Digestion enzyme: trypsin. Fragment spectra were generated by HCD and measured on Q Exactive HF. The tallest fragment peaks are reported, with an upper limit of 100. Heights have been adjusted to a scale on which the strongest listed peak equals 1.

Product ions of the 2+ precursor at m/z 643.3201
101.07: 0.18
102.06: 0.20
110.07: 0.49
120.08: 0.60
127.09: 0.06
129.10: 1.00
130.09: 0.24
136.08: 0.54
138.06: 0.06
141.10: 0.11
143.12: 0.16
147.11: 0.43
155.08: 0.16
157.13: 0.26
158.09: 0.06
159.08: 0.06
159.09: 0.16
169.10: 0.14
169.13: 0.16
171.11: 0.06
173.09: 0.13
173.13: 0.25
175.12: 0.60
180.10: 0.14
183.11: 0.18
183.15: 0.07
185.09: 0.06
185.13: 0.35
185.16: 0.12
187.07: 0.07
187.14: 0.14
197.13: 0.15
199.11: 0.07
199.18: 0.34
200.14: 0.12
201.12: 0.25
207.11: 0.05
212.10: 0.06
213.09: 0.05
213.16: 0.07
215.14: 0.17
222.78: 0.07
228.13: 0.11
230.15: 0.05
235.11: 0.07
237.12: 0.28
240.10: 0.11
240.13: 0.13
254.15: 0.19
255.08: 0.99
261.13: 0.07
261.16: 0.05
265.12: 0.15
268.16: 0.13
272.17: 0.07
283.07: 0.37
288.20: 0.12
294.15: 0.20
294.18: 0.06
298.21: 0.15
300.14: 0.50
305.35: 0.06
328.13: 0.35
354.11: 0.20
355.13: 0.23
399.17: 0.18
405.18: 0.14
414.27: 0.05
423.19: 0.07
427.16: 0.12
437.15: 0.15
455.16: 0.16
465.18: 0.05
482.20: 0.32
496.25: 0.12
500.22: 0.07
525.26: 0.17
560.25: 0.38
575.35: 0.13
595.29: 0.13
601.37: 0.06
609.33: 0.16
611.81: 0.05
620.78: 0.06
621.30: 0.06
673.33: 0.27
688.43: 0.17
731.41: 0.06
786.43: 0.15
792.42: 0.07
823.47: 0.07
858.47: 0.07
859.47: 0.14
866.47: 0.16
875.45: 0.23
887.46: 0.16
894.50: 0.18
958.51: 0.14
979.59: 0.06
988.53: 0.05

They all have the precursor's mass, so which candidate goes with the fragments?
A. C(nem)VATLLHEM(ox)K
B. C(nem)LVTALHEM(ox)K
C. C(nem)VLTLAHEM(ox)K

A, C(nem)VATLLHEM(ox)K. The counts of b and y ions that match are 10 for A, 5 for B and 6 for C.

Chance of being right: 0.99
Ion assignments: immonium E = 102.06, immonium H = 110.07, y1-H2O = 129.10, y1-NH3 = 130.09, y1 = 147.11, y2-CH4SO = 230.15, y2 = 294.15, a2 = 300.14, b2 = 328.13, b3 = 399.17, y3-H2O = 405.18, y3 = 423.19, b4-H2O = 482.20, y4-CH4SO = 496.25, b4 = 500.22, y4 = 560.25, b5-H2O = 595.29, y5-CH4SO = 609.33, y5 = 673.33, y7-CH4SO = 823.47, y7 = 887.46, y8-CH4SO = 894.50, y8 = 958.51